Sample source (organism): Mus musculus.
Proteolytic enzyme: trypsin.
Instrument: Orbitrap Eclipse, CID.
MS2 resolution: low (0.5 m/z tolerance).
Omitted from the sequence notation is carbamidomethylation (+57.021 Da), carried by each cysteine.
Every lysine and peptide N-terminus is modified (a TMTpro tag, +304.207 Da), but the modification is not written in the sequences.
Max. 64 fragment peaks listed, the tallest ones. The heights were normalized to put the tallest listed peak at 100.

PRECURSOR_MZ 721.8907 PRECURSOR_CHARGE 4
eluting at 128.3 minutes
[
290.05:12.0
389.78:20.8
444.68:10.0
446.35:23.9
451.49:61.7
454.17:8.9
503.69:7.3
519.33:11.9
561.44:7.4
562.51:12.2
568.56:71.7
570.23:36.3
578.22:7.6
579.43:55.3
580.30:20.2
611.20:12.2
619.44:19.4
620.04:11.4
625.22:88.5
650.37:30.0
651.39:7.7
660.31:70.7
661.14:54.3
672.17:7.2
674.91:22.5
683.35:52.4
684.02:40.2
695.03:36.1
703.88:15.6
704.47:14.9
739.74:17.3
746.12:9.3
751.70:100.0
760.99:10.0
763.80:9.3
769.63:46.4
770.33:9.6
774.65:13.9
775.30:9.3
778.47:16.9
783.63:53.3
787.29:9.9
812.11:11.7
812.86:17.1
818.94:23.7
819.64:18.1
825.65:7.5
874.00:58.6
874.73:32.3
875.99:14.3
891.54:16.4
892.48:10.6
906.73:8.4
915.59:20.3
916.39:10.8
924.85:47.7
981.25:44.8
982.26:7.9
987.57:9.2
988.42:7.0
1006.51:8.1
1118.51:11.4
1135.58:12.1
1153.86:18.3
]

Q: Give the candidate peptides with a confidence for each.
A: {"CIEALDELASLQVTMQQAQK": "secure, 99%"}

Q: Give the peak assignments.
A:
* 389.78 = y4 2+ or b4 2+
* 451.49 = y1
* 519.33 = y6 2+
* 561.44 = y2-H2O
* 578.22 = b2
* 579.43 = y2
* 580.30 = y2 13C
* 619.44 = y8 2+
* 650.37 = y3
* 651.39 = y3 13C
* 695.03 = b10-H2O 2+
* 703.88 = b10 2+
* 751.70 = b11-H2O 2+
* 774.65 = y11-H2O 2+
* 778.47 = y4 or b4
* 783.63 = y11 2+
* 818.94 = y12 2+
* 874.00 = b13 2+
* 875.99 = y13 2+
* 891.54 = b5
* 892.48 = b5 13C
* 906.73 = y5
* 915.59 = b14-H2O 2+
* 924.85 = b14 2+
* 981.25 = b15-H2O 2+
* 1006.51 = b6
* 1135.58 = b7
* 1153.86 = b18 2+

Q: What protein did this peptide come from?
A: PC4 and SFRS1-interacting protein (Psip1, Q99JF8), residues 371 to 390.

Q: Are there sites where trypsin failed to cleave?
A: Missed sites: 0.